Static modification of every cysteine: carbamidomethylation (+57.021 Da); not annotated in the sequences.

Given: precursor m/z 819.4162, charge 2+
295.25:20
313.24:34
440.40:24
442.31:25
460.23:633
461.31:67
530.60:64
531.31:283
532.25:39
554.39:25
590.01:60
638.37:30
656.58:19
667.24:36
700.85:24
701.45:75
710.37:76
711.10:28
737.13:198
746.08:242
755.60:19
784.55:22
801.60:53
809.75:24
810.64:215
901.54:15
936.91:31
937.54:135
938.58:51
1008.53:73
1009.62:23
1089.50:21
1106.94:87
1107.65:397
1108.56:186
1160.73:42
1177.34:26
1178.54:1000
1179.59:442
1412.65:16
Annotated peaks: {"y(5)": 460.23, "y(6) +A": 531.31, "y(8) +AV": 701.45, "y(10) +TV": 901.54, "b(8)": 937.54, "b(9) +A": 1008.53, "b(10) +V": 1107.65, "b(10)^2": 554.39, "b(11) +A": 1178.54, "b(11)^2": 590.01, "b(12)^2 +P": 638.37, "b(14)^2 +GS": 710.37, "b(15)^2 +A": 746.08, "y(5)-H2O": 442.31, "b(10)-H2O": 1089.50, "b(11)-H2O": 1160.73, "b(15)-H2O^2": 737.13, "precursor-H2O^2": 810.64, "y(5) 13C": 461.31, "y(6) 13C": 532.25, "b(8) 13C": 938.58, "b(9) 13C": 1009.62, "b(10) 13C": 1108.56, "b(11) 13C": 1179.59}
Top candidate: KPTCHITVAVAPGSAE
How sure: 0.99
Also possible: n/a
Chemical formula: C70H116N20O23S
Calculated mass: 1636.8243 Da
Mass error: -3.9 ppm
Bond coverage: 8 of 15
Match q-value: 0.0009
Source protein: Large ribosomal subunit protein uL22 (rplV, B1XJT4)
Protein positions: 104-119
Stretches of unproven order: K1-I6, T7-V8, G13-S14

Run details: The study covers Synechococcus sp. and Picosynechococcus sp. PCC 7002. Conditions of this sample: strain: PCC 7002; material: cells; medium: A+ medium, 37 °C, continuous light; treatment: biotin-phenol 2.5 mM 30 min then H2O2 10 mM 1 min (APEX2 labelling); extract: streptavidin enrichment of biotinylated proteins, on-bead trypsin digest. Proteins were cut into peptides with trypsin. The spectra were recorded on Q Exactive HF-X. Low-resolution MS/MS; allow 0.5 m/z on fragment masses.